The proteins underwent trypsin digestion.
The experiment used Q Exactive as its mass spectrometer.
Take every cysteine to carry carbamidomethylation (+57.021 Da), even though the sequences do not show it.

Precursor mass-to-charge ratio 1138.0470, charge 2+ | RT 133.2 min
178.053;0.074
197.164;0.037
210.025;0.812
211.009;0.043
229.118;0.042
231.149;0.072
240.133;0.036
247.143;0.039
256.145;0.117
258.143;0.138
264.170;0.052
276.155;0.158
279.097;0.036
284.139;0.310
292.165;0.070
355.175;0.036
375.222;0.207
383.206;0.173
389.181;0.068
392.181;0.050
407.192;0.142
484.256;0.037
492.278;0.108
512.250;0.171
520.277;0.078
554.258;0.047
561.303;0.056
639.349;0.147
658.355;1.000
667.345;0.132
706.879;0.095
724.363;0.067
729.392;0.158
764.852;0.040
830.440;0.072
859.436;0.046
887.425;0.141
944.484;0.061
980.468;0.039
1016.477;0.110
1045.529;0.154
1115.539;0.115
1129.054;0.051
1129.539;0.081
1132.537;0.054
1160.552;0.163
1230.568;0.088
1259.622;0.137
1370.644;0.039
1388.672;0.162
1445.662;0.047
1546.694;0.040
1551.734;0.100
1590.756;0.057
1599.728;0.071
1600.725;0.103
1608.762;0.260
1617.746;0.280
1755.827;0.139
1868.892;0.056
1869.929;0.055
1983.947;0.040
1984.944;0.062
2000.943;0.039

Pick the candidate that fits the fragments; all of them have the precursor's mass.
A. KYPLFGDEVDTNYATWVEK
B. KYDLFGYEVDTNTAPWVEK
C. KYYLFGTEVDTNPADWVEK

It's B: KYDLFGYEVDTNTAPWVEK. Count of matched b and y ions: 5 for A, 28 for B and 5 for C.

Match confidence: almost certain, 99%
Ions assigned: 229.118 (internal DL); 256.145 (internal PW-CO); 258.143 (y2-H2O); 264.170 (a2); 276.155 (y2); 279.097 (internal YD); 284.139 (internal PW); 292.165 (b2); 355.175 (internal APW); 375.222 (y3); 383.206 (internal PWV); 389.181 (b3-H2O); 392.181 (internal YDL); 407.192 (b3); 492.278 (a4); 512.250 (internal PWVE); 520.277 (b4); 561.303 (y4); 639.349 (a5); 658.355 (y5); 667.345 (b5); 724.363 (b6); 729.392 (y6); 764.852 (b13-H2O^2); 830.440 (y7); 859.436 (a7); 887.425 (b7); 944.484 (y8); 1016.477 (b8); 1045.529 (y9); 1115.539 (b9); 1129.054 (prec-H2O^2); 1129.539 (prec-NH3^2); 1160.552 (y10); 1230.568 (b10); 1259.622 (y11); 1370.644 (y12-H2O); 1388.672 (y12); 1445.662 (b12); 1546.694 (b13); 1551.734 (y13); 1590.756 (y14-H2O); 1599.728 (b14-H2O); 1600.725 (b14-NH3); 1608.762 (y14); 1617.746 (b14); 1755.827 (y15); 1868.892 (y16); 1983.947 (y17); 1984.944 (y17 iso1)